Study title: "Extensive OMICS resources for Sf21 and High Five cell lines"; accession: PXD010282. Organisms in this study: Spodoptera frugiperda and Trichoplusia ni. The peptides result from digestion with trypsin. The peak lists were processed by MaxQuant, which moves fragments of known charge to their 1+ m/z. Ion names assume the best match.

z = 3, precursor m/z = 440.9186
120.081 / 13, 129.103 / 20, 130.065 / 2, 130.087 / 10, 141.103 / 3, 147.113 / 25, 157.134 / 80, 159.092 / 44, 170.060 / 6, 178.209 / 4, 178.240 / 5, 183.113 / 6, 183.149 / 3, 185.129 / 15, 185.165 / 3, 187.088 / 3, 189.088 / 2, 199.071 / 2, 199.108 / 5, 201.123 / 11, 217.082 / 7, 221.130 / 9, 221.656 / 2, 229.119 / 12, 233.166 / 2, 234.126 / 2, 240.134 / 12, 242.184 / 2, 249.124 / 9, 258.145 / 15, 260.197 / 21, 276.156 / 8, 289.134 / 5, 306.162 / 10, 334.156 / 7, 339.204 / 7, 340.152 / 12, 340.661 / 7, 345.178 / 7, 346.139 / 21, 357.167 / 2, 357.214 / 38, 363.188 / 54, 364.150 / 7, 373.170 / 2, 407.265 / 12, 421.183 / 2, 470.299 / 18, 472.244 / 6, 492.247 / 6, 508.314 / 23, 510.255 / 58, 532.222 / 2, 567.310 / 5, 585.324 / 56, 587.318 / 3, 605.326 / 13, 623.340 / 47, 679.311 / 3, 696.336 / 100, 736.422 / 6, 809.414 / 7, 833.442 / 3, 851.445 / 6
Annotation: imm(F) (120.081); y1-H2O (129.103); y1-NH3 (130.087); y1 (147.113); b2-H2O (240.134); y2-H2O (242.184); b2 (258.145); y2 (260.197); b3-H2O (339.204); int DTF-H2O (346.139); b3 (357.214); int DTF (364.150); y3 (407.265); b4 (470.299); y4 (508.314); b5-H2O (567.310); b5 (585.324); y5-H2O (605.326); y5 (623.340); y6 (736.422); y7-H2O (833.442); y7 (851.445)
Interpretation: KEVIDLDTFLK (very strong, 99%)
Mods: none; Molecular formula: C61H101N13O19; Intensity explained: 41%; Backbone bonds with an ion: 9 of 10; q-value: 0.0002